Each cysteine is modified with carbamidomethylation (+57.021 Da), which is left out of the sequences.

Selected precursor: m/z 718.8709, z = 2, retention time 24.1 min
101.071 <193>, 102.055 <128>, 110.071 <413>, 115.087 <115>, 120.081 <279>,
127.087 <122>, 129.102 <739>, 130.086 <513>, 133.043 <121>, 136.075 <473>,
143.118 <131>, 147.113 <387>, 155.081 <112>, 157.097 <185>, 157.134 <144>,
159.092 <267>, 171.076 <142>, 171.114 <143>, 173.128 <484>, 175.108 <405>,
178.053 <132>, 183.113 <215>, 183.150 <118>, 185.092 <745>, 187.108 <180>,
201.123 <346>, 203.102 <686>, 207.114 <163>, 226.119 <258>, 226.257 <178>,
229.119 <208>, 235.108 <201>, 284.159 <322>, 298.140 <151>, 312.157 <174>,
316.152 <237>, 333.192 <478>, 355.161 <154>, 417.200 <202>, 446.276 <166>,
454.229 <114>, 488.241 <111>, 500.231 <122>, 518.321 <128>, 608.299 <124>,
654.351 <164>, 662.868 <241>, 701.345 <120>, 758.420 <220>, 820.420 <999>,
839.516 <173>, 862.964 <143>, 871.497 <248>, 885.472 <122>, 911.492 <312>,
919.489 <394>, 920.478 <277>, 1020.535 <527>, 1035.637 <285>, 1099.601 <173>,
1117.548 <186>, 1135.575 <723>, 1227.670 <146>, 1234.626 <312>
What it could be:
- TTVDTVTGSELWK (0.90)
Modified residues: none
Molecular formula: C63H101N15O23
Precursor error: +5.4 ppm
Cleavages seen: 7 of 12
Precursor neutral mass: 1435.727 Da
Fragment annotation:
101.071 <193> n/a, 102.055 <128> imm. E, 110.071 <413> n/a, 115.087 <115> n/a, 120.081 <279> n/a,
127.087 <122> n/a, 129.102 <739> y1-H2O, 130.086 <513> y1-NH3, 133.043 <121> n/a, 136.075 <473> n/a,
143.118 <131> n/a, 147.113 <387> y1, 155.081 <112> n/a, 157.097 <185> n/a, 157.134 <144> n/a,
159.092 <267> imm. W, 171.076 <142> n/a, 171.114 <143> n/a, 173.128 <484> int. TV-CO, 175.108 <405> a2,
178.053 <132> n/a, 183.113 <215> int. TV-H2O, 183.150 <118> n/a, 185.092 <745> b2-H2O, 187.108 <180> n/a,
201.123 <346> int. TV, 203.102 <686> b2, 207.114 <163> n/a, 226.119 <258> n/a, 226.257 <178> n/a,
229.119 <208> n/a, 235.108 <201> n/a, 284.159 <322> b3-H2O, 298.140 <151> int. TVD-H2O, 312.157 <174> n/a,
316.152 <237> int. TVD, 333.192 <478> y2, 355.161 <154> n/a, 417.200 <202> b4, 446.276 <166> y3,
454.229 <114> n/a, 488.241 <111> n/a, 500.231 <122> b5-H2O, 518.321 <128> n/a, 608.299 <124> n/a,
654.351 <164> n/a, 662.868 <241> n/a, 701.345 <120> n/a, 758.420 <220> n/a, 820.420 <999> y7,
839.516 <173> n/a, 862.964 <143> n/a, 871.497 <248> n/a, 885.472 <122> n/a, 911.492 <312> n/a,
919.489 <394> y8, 920.478 <277> n/a, 1020.535 <527> y9, 1035.637 <285> n/a, 1099.601 <173> n/a,
1117.548 <186> y10-H2O, 1135.575 <723> n/a, 1227.670 <146> n/a, 1234.626 <312> y11

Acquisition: Digestion of the proteins employed trypsin. MS instrument: Orbitrap Exploris 480.